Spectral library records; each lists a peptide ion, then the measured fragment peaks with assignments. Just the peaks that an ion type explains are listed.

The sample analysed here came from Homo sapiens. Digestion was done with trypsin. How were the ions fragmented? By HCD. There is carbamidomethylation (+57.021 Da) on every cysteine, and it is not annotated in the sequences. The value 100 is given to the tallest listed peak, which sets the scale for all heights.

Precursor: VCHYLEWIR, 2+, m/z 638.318
110.071|100.0 [imm H]
879.469|87.3 [y6]
508.767|62.2 [y7++]
1016.523|56.5 [y7]
716.405|44.7 [y5]
175.118|33.6 [y1]
298.095|27.2 [CH internal]
397.165|26.1 [b3]
474.280|21.0 [y3]
603.322|20.9 [y4]
588.783|19.9 [y8++]
159.091|19.5 [imm W]
273.134|13.2 [HY-CO internal]
260.104|11.9 [b2]
301.130|5.4 [HY internal]
158.091|4.9 [y1-NH3]
232.111|4.7 [a2]
461.156|3.9 [CHY internal]
560.224|3.3 [b4]
Certainty: high

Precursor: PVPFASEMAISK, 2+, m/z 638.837
540.776|100.0 [y10++]
169.134|88.9 [a2]
1080.543|85.4 [y10]
836.420|61.2 [y8]
217.134|44.6 [PF-CO internal]
197.129|38.9 [b2]
245.129|29.6 [PF internal]
983.489|28.7 [y9]
765.384|24.4 [y7]
316.167|15.4 [PFA internal]
234.146|14.5 [y2]
549.308|7.9 [y5]
532.241|6.5 [PFASE internal]
129.103|6.1 [y1-H2O]
418.267|5.9 [y4]
663.285|5.0 [PFASEM internal]
678.350|4.7 [y6]
403.198|4.5 [PFAS internal]
347.230|4.1 [y3]
419.161|3.9 [ASEM internal]
531.768|3.3 [y10-H2O++]
147.114|3.3 [y1]
216.136|3.0 [y2-H2O]
1062.532|2.5 [y10-H2O]
590.314|1.4 [y11++]
130.087|1.3 [y1-NH3]
348.125|1.0 [SEM internal]
818.414|1.0 [y8-H2O]
Certainty: high